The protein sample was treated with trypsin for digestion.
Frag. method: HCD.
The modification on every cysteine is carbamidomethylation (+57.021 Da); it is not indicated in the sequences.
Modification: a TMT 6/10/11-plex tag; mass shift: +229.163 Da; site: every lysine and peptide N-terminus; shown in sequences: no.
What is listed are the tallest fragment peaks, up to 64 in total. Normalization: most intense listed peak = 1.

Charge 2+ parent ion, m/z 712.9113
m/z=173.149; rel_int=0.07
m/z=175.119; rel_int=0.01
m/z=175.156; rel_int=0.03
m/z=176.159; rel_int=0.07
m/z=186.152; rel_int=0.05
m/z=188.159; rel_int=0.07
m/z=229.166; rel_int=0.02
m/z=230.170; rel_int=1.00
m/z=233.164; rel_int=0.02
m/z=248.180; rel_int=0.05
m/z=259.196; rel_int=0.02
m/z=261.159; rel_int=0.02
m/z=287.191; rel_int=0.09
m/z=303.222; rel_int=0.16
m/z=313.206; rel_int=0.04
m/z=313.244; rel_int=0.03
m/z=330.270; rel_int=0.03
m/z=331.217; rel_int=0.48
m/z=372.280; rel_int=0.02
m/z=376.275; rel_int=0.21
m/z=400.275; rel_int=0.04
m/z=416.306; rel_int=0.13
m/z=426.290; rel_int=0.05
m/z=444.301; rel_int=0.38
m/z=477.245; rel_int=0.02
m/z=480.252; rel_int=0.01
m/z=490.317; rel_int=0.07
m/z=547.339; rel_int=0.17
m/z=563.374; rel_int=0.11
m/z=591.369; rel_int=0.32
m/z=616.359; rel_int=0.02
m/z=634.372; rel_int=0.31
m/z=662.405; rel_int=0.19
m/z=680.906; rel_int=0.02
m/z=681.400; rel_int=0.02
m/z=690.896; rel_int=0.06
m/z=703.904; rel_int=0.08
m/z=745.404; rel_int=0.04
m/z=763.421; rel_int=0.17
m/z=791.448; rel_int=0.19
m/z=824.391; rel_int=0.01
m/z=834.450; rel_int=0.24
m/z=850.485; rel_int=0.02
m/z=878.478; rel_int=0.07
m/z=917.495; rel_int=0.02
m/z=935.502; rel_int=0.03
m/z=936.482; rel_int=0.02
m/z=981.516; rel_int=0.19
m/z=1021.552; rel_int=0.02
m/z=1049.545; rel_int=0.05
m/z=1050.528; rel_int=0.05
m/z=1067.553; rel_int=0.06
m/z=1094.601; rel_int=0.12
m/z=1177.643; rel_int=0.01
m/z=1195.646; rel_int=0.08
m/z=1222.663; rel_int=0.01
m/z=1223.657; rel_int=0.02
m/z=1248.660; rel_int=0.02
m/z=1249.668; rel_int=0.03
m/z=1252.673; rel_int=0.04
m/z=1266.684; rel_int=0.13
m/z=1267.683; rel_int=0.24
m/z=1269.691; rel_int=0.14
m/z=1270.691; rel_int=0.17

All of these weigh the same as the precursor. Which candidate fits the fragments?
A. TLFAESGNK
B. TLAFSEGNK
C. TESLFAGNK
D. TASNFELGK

A, namely TLFAESGNK. Matching the b and y ions to the spectrum gives 16 for A, 12 for B, 8 for C and 4 for D.

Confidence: confident, 99%
Fragment ions: 376.275 [y1], 490.317 [y2], 547.339 [y3], 634.372 [y4], 763.421 [y5], 834.450 [y6], 981.516 [y7], 1094.601 [y8], 331.217 [b1], 444.301 [b2], 591.369 [b3], 662.405 [b4], 791.448 [b5], 878.478 [b6], 935.502 [b7], 1049.545 [b8], 616.359 [y4-H2O], 745.404 [y5-H2O], 426.290 [b2-H2O], 917.495 [b7-H2O], 303.222 [a1], 416.306 [a2], 563.374 [a3], 850.485 [a6], 1021.552 [a8], 703.904 [precursor-H2O++], 233.164 [internal-LF-CO], 261.159 [internal-LF], 230.170 [cleaved tag]